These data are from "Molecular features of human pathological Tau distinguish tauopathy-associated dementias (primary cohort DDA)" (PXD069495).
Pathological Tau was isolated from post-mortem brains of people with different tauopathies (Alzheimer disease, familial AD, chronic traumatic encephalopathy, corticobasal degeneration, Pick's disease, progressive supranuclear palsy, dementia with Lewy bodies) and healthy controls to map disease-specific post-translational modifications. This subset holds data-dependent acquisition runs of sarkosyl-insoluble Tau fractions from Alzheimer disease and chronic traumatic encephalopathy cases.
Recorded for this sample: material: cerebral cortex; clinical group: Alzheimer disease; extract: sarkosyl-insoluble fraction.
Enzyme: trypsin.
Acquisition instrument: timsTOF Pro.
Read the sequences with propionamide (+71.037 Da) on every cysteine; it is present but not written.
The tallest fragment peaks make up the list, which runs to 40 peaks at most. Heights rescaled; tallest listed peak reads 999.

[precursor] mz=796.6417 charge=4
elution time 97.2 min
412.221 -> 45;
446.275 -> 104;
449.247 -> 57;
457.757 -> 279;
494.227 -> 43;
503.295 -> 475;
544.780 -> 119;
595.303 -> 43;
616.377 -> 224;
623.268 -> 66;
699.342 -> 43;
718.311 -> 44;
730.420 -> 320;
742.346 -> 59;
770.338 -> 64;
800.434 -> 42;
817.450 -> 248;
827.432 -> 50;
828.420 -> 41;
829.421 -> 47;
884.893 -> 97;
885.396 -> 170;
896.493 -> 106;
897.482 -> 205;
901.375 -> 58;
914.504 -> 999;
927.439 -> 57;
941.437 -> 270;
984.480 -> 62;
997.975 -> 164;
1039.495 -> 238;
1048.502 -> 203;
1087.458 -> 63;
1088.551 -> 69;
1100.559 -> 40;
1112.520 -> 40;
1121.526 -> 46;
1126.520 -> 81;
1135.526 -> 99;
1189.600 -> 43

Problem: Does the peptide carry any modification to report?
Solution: Nope.

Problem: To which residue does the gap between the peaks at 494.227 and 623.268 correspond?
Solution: For a gap of 129.041, the match is glutamate (E), with residue mass 129.043.

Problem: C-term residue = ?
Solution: Arginine [R].

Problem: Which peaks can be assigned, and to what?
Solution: y4 at 446.275, y5 at 503.295, y6 at 616.377, y7 at 730.420, y8 at 817.450, y9 at 914.504, y9++ at 457.757, y10 at 1088.551, y10++ at 544.780, y11 at 1189.600, y11++ at 595.303, b4 at 494.227, b5 at 623.268, b6 at 770.338, b7 at 901.375, b8 at 1087.458, b11++ at 718.311, b14++ at 884.893, b15++ at 941.437, b16++ at 997.975, b17++ at 1048.502, b17+++ at 699.342, b18++ at 1135.526, y8-NH3 at 800.434, y9-H2O at 896.493, y9-NH3 at 897.482, y9-NH3++ at 449.247, b17-H2O++ at 1039.495, b18-H2O++ at 1126.520, a6 at 742.346, int(PSNL) at 412.221, b14++ M+1 at 885.396

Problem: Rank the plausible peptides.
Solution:
1. SKDYEFMWNPHLGYILTCPSNLGTGLR 99%